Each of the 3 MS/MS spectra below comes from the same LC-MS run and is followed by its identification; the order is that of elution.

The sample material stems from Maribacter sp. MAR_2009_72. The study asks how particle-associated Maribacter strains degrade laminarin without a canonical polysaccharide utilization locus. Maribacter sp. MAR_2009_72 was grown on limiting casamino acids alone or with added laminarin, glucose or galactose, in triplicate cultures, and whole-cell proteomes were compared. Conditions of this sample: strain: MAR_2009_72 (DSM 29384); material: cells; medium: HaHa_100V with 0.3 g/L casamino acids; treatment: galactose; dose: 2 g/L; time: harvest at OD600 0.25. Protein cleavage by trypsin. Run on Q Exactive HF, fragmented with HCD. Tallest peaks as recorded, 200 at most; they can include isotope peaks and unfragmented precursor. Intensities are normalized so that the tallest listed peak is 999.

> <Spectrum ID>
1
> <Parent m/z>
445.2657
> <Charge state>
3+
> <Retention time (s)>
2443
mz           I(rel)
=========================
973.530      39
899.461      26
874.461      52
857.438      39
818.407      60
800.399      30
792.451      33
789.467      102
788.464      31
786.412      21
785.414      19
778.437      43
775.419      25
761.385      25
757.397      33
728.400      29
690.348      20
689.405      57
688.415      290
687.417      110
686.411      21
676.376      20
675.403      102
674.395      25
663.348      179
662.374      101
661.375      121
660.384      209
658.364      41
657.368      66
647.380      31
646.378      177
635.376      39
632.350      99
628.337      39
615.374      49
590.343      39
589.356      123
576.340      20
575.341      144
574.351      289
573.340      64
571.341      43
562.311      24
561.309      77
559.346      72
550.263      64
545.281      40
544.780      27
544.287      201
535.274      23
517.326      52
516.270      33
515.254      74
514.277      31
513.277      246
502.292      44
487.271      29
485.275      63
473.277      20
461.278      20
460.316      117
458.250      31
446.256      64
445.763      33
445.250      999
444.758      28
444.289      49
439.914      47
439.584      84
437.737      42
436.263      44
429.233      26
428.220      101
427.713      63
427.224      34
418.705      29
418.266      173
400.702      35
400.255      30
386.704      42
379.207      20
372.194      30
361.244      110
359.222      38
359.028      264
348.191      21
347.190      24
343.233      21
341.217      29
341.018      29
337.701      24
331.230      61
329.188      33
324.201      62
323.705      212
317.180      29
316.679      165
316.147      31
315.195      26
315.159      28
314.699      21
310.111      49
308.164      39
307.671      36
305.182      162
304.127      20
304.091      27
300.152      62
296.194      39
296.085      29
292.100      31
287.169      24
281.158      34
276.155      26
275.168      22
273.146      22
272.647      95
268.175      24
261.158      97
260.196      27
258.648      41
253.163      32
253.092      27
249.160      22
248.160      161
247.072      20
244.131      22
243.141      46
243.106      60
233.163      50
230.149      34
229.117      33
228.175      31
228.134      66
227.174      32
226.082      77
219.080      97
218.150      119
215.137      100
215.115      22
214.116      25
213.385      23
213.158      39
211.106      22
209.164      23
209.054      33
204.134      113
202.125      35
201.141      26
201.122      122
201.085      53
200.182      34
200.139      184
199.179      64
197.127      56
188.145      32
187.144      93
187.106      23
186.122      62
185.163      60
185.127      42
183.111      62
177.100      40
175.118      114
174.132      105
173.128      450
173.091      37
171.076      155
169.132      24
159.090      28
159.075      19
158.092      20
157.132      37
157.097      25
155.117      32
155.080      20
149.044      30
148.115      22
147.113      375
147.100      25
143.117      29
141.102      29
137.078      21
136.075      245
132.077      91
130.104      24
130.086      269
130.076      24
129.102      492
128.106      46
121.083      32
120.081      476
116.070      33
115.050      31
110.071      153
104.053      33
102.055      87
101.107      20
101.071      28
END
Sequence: KRFEIAEVLTK
Reliability: very strong, 99%
Stretches of unproven order: K1-E4
Interpreted peaks:
a1: 101.107
immonium E: 102.055
y2-NH3^2: 116.070
immonium F: 120.081
immonium F+i: 121.083
y1-H2O: 129.102
y1-NH3: 130.086
y1-H2O+i: 130.104
y1: 147.113
y1+i: 148.115
y2-H2O: 230.149
y2: 248.160
b2-NH3: 268.175
b4-NH3^2: 272.647
b4-NH3^2+i: 273.146
b4^2: 281.158
internal AEV: 300.152
b5-NH3^2: 329.188
b5^2: 337.701
y3-H2O: 343.233
y3: 361.244
b7-NH3^2: 429.233
b7^2: 437.737
precursor-NH3^3: 439.584
y4: 460.316
b8^2: 487.271
b4-NH3: 544.287
b4: 561.309
b4+i: 562.311
y5-H2O: 571.341
y5: 589.356
b5-NH3: 657.368
y6: 660.384
b5: 674.395
b6-NH3: 728.400
b7-NH3: 857.438
b7: 874.461
b8: 973.530
Likely also present: IRNEFTGVLTGK (3+), giving y2 204.134, y3 305.182, b4 513.277, y5 517.326, y6 574.351, b6 761.385, b7 818.407

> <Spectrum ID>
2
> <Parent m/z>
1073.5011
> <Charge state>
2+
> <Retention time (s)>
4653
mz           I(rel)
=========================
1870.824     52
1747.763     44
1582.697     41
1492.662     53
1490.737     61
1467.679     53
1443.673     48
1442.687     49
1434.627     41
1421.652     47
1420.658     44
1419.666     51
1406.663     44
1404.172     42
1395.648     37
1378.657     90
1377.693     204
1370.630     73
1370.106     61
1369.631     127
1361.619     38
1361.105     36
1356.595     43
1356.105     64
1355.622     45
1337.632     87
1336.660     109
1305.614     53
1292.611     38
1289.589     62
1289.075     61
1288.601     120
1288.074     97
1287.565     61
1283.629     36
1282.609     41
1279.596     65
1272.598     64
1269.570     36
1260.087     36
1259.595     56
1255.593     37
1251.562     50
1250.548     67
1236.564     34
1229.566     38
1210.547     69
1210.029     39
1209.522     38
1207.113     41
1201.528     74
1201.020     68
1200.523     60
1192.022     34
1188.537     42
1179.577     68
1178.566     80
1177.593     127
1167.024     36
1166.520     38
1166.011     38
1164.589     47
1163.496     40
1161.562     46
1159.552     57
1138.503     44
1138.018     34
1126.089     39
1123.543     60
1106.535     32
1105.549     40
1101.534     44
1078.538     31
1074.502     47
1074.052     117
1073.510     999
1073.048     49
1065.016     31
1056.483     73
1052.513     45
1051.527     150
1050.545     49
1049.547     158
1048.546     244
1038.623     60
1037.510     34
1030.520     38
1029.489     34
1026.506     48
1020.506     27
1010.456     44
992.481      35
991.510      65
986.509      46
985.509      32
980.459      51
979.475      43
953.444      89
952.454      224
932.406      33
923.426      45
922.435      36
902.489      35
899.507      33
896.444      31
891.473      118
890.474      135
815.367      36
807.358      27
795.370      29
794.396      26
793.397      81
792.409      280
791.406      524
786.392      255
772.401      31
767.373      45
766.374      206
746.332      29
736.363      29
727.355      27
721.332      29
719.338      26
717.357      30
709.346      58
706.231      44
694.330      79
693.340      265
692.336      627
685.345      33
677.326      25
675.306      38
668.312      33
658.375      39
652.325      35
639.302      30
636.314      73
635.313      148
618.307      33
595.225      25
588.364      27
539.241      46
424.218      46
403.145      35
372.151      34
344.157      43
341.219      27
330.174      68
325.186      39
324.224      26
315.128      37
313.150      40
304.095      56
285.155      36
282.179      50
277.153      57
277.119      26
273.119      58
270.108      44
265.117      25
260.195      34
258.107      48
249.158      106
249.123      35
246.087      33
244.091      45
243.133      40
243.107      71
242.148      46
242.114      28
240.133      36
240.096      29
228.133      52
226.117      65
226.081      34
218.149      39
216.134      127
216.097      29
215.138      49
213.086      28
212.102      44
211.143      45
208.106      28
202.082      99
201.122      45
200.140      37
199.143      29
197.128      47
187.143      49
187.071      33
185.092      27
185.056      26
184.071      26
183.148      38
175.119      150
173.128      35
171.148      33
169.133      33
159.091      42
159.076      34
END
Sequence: IYTGEDMGDIVWGGLDNYK
Reliability: strong, 90%
Stretches of unproven order: I1-Y2, T3-E5, G8-D9, N17-K19
Interpreted peaks:
immonium W: 159.091
internal GGL: 228.133
a2: 249.158
b2: 277.153
internal DMG: 304.095
internal TGED: 403.145
y3: 424.218
y4: 539.241
y5-NH3: 635.313
y5-NH3+i: 636.314
y5: 652.325
y6-NH3: 692.336
y6-NH3+i: 693.340
y6: 709.346
y7: 766.374
y7+i: 767.373
y8: 952.454
y9: 1051.527
y10: 1164.589
y12: 1336.660
y13: 1467.679
y14: 1582.697

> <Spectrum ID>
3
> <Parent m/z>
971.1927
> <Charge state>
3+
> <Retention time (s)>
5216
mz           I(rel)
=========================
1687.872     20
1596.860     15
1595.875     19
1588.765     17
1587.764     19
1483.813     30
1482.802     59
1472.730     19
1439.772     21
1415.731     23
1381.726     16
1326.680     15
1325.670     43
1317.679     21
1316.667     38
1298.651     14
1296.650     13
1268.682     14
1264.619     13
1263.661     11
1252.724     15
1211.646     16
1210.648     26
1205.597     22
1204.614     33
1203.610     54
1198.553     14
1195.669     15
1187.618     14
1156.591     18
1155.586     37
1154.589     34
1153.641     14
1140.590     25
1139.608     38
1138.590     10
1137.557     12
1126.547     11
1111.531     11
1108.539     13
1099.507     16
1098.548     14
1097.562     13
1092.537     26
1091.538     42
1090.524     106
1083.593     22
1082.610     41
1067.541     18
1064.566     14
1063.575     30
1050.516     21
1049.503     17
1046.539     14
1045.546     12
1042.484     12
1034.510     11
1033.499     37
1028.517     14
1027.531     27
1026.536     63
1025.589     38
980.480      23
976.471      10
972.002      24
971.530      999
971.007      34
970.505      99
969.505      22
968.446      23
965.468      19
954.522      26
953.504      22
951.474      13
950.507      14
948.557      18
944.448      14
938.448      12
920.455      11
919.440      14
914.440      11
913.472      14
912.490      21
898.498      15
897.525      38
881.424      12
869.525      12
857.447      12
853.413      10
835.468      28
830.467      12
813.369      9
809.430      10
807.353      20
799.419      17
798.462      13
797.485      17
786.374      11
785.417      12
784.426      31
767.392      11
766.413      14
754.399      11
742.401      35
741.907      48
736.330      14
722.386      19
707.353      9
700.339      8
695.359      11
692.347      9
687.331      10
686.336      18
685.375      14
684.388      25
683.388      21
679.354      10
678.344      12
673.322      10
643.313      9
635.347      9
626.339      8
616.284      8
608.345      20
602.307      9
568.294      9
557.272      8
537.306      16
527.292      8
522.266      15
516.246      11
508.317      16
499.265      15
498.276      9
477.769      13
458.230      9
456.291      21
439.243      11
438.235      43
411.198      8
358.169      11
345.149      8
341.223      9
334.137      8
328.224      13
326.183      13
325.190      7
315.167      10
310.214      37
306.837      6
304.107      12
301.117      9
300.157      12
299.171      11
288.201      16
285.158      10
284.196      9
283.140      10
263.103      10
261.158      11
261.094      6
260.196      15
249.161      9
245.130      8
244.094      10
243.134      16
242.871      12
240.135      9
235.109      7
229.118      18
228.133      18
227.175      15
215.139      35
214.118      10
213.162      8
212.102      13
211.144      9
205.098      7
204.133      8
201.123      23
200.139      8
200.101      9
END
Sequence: ITIIENILDKVDDLIIGGGM[+15.9949]TYTFIK
Reliability: strong, 90%
Stretches of unproven order: I1-T2, I4-N6, L8-D9, K10-D13, G19-Y22, I25-K26
Interpreted peaks:
y3^2: 204.133
b2: 215.139
internal IGG: 228.133
y2: 260.196
internal IIG: 284.196
internal IGGG: 285.158
b3-H2O: 310.214
b3: 328.224
y4: 508.317
y11^2: 602.307
b6: 684.388
b13^2: 741.907
b7: 797.485
b14^2: 798.462
y8-CH4SO: 912.490
y9-CH4SO: 969.505
y8: 976.471
b9: 1025.589
y9: 1033.499
y9+i: 1034.510
y10: 1090.524
y11-CH4SO: 1139.608
y11: 1203.610
y11+i: 1204.614
y12: 1316.667
y12+i: 1317.679
b13: 1482.802
b13+i: 1483.813
b14: 1595.875